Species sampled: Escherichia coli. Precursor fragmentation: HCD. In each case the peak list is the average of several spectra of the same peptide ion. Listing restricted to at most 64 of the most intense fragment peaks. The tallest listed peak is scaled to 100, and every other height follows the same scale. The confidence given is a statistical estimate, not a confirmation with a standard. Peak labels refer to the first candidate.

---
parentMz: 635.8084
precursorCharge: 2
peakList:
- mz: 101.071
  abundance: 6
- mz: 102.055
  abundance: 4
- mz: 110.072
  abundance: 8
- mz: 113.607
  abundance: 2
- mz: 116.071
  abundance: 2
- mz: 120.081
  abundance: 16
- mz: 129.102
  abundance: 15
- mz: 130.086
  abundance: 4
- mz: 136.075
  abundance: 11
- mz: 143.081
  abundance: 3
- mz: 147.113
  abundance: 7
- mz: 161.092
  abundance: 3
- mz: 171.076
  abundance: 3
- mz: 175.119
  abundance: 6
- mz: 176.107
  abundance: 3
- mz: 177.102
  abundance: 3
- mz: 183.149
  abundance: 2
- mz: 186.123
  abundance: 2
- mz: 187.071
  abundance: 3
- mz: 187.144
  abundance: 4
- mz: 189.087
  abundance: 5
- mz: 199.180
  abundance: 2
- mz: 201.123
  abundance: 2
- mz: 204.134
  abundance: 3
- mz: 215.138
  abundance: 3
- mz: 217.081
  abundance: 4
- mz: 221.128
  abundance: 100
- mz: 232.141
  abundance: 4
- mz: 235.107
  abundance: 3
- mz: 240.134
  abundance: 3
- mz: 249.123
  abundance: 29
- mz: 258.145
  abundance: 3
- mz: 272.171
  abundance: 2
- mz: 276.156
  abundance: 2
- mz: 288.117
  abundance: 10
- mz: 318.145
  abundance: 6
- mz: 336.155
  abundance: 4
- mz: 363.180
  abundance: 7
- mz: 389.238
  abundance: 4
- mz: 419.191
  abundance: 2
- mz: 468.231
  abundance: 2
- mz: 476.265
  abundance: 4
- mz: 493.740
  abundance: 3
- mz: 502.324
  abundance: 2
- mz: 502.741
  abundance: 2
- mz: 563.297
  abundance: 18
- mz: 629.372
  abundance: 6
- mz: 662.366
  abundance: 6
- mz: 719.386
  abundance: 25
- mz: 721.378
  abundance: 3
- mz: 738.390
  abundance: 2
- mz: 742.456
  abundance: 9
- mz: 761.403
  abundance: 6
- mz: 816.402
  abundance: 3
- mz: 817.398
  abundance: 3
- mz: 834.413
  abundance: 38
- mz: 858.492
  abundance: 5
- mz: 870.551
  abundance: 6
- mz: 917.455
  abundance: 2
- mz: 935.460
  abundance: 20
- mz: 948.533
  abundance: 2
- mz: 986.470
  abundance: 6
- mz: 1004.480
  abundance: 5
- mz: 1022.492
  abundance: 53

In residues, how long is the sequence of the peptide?
Number of residues: 12.

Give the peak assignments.
  175.119 y1
  232.141 y2
  363.180 y3
  476.265 y4
  563.297 y5
  662.366 y6
  719.386 y7
  834.413 y8
  935.460 y9
  468.231 y9++
  1022.492 y10
  249.123 b2
  336.155 b3
  816.402 y8-H2O
  917.455 y9-H2O
  1004.480 y10-H2O
  502.741 y10-H2O++
  318.145 b3-H2O
  419.191 b4-H2O
  221.128 a2
  161.092 ST-CO internal
  171.076 ST-H2O internal
  189.087 ST internal
  201.123 SI internal
  217.081 TN(+0.98) internal
  235.107 FS internal
  120.081 imm F

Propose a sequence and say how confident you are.
  TFSTN(+0.98)GVSIMGR (secure)

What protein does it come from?
Uncharacterized protein YgeY (ygeY, P65807), residues 346 to 357.